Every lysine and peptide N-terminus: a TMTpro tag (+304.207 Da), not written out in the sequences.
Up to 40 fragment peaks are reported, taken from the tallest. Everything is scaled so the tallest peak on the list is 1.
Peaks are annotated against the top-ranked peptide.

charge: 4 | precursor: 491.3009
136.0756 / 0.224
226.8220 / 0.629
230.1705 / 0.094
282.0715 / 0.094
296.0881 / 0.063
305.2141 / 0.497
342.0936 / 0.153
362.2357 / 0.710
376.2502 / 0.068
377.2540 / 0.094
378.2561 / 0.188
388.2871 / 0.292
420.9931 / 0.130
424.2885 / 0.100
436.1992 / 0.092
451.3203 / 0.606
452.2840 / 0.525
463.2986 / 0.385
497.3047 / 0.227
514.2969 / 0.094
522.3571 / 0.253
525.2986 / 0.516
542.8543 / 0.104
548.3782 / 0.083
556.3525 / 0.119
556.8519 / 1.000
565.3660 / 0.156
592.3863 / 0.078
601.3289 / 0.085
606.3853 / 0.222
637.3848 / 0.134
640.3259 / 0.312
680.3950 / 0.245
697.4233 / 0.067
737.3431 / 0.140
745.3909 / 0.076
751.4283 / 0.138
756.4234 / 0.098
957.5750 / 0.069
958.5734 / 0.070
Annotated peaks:
451.3203: y1 +K
522.3571: y2 +A
637.3848: y3 +D
751.4283: y4 +N
452.2840: b1 +F
565.3660: b2 +I
680.3950: b3 +D
556.8519: b4++ +K
606.3853: b5++ +V
424.2885: a1
305.2141: whole tag
First choice: FIDKVNDAK - 99%
Modified residues: only the fixed ones; Chemical formula: C71[13C]21H151N15[15N]6O24; Error: -1.1 ppm; Bonds covered: 8 of 8; Stretches of unproven order: none

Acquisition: Protease: trypsin. Acquisition was done on Orbitrap Fusion Lumos.